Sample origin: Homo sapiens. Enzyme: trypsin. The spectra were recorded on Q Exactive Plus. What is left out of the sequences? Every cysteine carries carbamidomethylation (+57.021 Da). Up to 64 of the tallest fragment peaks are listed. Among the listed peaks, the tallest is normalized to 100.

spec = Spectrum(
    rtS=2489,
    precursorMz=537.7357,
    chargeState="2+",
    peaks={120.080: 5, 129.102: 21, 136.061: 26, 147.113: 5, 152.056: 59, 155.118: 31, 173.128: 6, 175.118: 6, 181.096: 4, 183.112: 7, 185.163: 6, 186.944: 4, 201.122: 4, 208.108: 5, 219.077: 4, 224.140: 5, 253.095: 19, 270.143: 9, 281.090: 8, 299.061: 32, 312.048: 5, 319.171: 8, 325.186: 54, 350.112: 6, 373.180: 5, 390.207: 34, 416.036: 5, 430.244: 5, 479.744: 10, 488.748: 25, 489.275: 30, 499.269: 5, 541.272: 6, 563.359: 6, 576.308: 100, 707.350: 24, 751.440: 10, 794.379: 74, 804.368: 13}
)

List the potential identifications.
S(ph)ISMSVAGSR
Confidence: 0.99
Close rivals: nothing close

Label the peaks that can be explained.
173.128: int. IS-CO; 175.118: y1; 183.112: b2-H3PO4; 201.122: int. IS; 219.077: int. SM; 253.095: a2; 270.143: b3-H3PO4; 281.090: b2; 319.171: y3; 350.112: b3-H2O; 373.180: y4-NH3; 390.207: y4; 488.748: p-H3PO4++; 489.275: y5; 576.308: y6; 707.350: y7; 794.379: y8

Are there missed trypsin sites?
The peptide contains none.

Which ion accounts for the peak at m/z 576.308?
The peak at m/z 576.308 comes from y6, that is, the last 6 residues (SVAGSR), charge 1+.